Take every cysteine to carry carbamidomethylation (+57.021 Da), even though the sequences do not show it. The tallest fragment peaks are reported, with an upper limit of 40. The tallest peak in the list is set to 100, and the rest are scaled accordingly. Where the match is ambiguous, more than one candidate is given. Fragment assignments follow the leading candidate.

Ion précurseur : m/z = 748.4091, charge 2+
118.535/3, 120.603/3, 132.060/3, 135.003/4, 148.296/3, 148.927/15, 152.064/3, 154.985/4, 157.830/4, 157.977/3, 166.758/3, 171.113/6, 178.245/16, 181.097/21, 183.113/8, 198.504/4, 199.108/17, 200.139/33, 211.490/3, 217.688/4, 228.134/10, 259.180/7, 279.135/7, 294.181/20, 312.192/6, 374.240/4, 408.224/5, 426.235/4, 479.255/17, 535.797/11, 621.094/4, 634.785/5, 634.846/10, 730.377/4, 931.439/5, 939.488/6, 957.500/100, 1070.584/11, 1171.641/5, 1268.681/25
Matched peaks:
171.11,int IG
181.10,int PT-H2O
199.11,int PT
200.14,a(2)
228.13,b(2)
294.18,int LPT-H2O
312.19,int LPT
374.24,y(3)
408.22,b(4)-H2O
426.24,b(4)
479.26,y(9)²⁺
535.80,y(10)²⁺
634.85,y(12)²⁺
939.49,y(9)-H2O
957.50,y(9)
1070.58,y(10)
1171.64,y(11)
1268.68,y(12)
Possible peptides:
#1 NLPTLPIGNSDNLK: probable
Chemical formula: C65H110N18O22; Error: -0.4 ppm; Cleavages seen: 5 of 13; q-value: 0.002; Observed mass: 1494.804 Da; Specificity: one end was not made by the enzyme; Residues the ladder does not order: N1-L2, P6-D11, N12-K14

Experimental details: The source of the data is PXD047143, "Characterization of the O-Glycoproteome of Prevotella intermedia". The sample was taken from Prevotella intermedia ATCC 25611 = DSM 20706. The sample: strain: ATCC 25611. Enzyme: trypsin. The mass spectrometer used for acquisition was Orbitrap Fusion Lumos.